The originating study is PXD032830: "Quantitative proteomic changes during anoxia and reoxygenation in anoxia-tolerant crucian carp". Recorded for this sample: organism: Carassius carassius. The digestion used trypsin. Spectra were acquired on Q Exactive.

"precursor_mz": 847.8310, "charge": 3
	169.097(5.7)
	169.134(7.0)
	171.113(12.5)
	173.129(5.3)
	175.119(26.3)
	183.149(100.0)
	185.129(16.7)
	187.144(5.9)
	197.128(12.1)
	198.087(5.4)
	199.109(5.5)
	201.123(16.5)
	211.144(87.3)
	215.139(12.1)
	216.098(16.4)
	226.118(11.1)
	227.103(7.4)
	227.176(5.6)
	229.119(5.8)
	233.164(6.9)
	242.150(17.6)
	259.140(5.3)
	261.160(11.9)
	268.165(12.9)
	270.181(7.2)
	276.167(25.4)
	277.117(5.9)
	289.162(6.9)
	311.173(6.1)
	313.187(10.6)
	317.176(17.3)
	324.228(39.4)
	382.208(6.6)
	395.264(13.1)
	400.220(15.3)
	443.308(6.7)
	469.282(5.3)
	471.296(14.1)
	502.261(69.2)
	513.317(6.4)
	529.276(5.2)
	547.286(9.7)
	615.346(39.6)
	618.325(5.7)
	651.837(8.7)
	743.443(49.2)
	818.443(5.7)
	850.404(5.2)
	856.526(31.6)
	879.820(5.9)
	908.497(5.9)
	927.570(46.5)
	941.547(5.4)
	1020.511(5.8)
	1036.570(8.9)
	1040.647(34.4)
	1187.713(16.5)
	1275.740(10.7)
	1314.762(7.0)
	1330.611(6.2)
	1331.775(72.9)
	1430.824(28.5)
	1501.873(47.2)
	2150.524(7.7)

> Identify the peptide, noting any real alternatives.
AVPILFASGALAVGSFLALKLPETR (prob. 0.99)

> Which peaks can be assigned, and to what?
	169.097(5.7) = ?
	169.134(7.0) = int(VP-CO)
	171.113(12.5) = b2
	173.129(5.3) = ?
	175.119(26.3) = y1
	183.149(100.0) = int(PI-CO)
	185.129(16.7) = int(AL)
	187.144(5.9) = ?
	197.128(12.1) = int(VP)
	198.087(5.4) = int(ASG-H2O)
	199.109(5.5) = int(PE-CO)
	201.123(16.5) = ?
	211.144(87.3) = int(PI)
	215.139(12.1) = ?
	216.098(16.4) = int(ASG)
	226.118(11.1) = ?
	227.103(7.4) = int(PE)
	227.176(5.6) = int(IL)
	229.119(5.8) = ?
	233.164(6.9) = int(LF-CO)
	242.150(17.6) = int(GAL)
	259.140(5.3) = y2-NH3
	261.160(11.9) = int(LF)
	268.165(12.9) = b3
	270.181(7.2) = ?
	276.167(25.4) = y2
	277.117(5.9) = ?
	289.162(6.9) = ?
	311.173(6.1) = ?
	313.187(10.6) = int(GALA)
	317.176(17.3) = ?
	324.228(39.4) = int(PIL)
	382.208(6.6) = ?
	395.264(13.1) = ?
	400.220(15.3) = ?
	443.308(6.7) = ?
	469.282(5.3) = ?
	471.296(14.1) = int(PILF)
	502.261(69.2) = y4
	513.317(6.4) = ?
	529.276(5.2) = ?
	547.286(9.7) = ?
	615.346(39.6) = y5
	618.325(5.7) = ?
	651.837(8.7) = ?
	743.443(49.2) = y6
	818.443(5.7) = ?
	850.404(5.2) = ?
	856.526(31.6) = y7
	879.820(5.9) = ?
	908.497(5.9) = ?
	927.570(46.5) = y8
	941.547(5.4) = ?
	1020.511(5.8) = ?
	1036.570(8.9) = ?
	1040.647(34.4) = y9
	1187.713(16.5) = y10
	1275.740(10.7) = ?
	1314.762(7.0) = ?
	1330.611(6.2) = ?
	1331.775(72.9) = y12
	1430.824(28.5) = y13
	1501.873(47.2) = y14
	2150.524(7.7) = ?

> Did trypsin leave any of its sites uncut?
It contains 1, located after K20.

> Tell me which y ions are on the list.
y1, y2, y4, y5, y6, y7, y8, y9, y10, y12, y13 and y14.